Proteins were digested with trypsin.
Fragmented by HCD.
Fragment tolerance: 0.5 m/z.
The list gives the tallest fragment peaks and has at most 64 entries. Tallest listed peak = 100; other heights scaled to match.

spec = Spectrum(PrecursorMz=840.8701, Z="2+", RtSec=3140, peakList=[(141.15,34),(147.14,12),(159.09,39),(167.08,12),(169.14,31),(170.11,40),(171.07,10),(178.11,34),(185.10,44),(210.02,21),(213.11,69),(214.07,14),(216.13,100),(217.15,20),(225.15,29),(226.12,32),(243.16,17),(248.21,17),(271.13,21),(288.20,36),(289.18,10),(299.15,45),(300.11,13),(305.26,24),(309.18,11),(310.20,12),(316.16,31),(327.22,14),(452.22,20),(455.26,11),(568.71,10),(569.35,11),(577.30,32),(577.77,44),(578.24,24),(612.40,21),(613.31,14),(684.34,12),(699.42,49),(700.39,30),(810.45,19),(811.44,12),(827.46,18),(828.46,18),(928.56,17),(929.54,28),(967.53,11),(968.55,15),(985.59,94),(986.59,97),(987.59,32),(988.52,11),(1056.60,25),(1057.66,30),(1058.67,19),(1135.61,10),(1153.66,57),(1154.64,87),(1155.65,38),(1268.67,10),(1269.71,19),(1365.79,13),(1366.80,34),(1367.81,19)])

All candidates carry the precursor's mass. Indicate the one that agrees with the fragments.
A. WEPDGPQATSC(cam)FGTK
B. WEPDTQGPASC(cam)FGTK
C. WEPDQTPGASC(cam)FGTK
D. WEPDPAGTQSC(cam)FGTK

(D)

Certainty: 99%
Marked peaks:
* 985.59 = y9
* 1153.66 = y11
* 699.42 = y6
* 288.20 = a2
* 577.30 = y11++
* 316.16 = b2
* 1056.60 = y10
* 305.26 = y3
* 612.40 = y5
* 452.22 = y4
* 810.45 = y7-NH3
* 827.46 = y7
* 248.21 = y2
* 928.56 = y8
* 968.55 = y9-NH3
* 1365.79 = y13
* 147.14 = y1
* 811.44 = y7-NH3 iso1
* 967.53 = y9-H2O
* 1135.61 = y11-H2O
* 1268.67 = y12